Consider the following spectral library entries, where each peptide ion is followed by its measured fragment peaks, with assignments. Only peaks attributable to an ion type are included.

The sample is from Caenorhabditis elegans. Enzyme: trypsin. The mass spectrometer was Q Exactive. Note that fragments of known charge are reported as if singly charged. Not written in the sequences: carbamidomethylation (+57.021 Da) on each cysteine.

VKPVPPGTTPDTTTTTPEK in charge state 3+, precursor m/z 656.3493
m=1090.524 i=100 "y(10)"
m=1543.745 i=62 "y(15)"
m=373.208 i=48 "y(3)"
m=878.447 i=27 "y(8)"
m=228.170 i=19 "b(2)"
m=777.400 i=14 "y(7)"
m=197.128 i=13 "internal-PV"
m=763.372 i=11 "y(15)-H2O(2+)"
m=877.509 i=9 "b(9)"
m=213.086 i=9 "internal-PD"
m=676.349 i=9 "y(6)"
m=575.302 i=9 "y(5)"
m=147.113 i=8 "y(1)"
m=536.759 i=8 "y(10)-H2O(2+)"
m=258.143 i=7 "y(2)-H2O"
m=169.135 i=7 "internal-PV-CO"
m=185.093 i=6 "internal-PD-CO"
m=993.472 i=6 "y(9)"
m=227.102 i=5 "internal-PE"
m=776.467 i=4 "b(8)"
m=325.222 i=4 "b(3)"
m=454.232 i=4 "internal-PPGTT"
Confidence: very strong, 99%

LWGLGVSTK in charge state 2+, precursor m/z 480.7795
m=661.385 i=100 "y(7)"
m=272.175 i=30 "a(2)"
m=147.113 i=18 "y(1)"
m=335.193 i=18 "y(3)"
m=847.467 i=10 "y(8)"
m=159.092 i=9 "W immonium"
m=491.286 i=7 "y(5)"
m=415.724 i=7 "y(8)-NH3(2+)"
m=300.169 i=4 "b(2)"
m=248.159 i=3 "y(2)"
Confidence: very strong, 99%